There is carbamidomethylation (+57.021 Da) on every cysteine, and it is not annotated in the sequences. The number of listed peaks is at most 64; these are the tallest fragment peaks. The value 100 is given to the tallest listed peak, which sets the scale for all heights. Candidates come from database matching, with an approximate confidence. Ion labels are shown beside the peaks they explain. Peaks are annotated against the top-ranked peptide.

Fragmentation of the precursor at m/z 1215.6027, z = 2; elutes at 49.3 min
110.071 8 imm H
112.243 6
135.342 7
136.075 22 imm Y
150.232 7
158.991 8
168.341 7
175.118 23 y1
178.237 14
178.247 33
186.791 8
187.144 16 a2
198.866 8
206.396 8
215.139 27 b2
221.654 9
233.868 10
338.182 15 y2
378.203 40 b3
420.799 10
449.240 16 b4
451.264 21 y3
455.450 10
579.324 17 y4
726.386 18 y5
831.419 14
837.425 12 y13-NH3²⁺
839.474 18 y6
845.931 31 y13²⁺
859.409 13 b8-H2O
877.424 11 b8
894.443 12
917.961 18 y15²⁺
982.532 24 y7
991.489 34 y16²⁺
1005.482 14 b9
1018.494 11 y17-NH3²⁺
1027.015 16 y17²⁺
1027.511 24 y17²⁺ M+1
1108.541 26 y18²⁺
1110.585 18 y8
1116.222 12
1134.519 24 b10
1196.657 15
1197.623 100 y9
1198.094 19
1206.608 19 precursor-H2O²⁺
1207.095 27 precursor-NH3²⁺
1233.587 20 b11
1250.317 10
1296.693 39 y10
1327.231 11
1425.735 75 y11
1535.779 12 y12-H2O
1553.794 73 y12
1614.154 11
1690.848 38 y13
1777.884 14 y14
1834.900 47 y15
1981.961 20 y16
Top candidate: TLYAFGSHQEVSQE[+14.0157]LFQLYR [probable, 90%]
Modifications: methylation on E14; Theoretical neutral mass: 2429.2016 Da; Mass error: -4.4 ppm; Bonds covered: 18 of 19; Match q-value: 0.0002; Residues the ladder does not order: T1-L2

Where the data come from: Origin (species): Prevotella intermedia ATCC 25611 = DSM 20706. Sample details: strain: ATCC 25611; medium: brain-heart infusion and tryptic soy broth with hemin, vitamin K and cysteine; time: 24 h growth. The peptides result from digestion with trypsin. The measurements used Orbitrap Fusion Lumos as the mass spectrometer and HCD for fragmentation.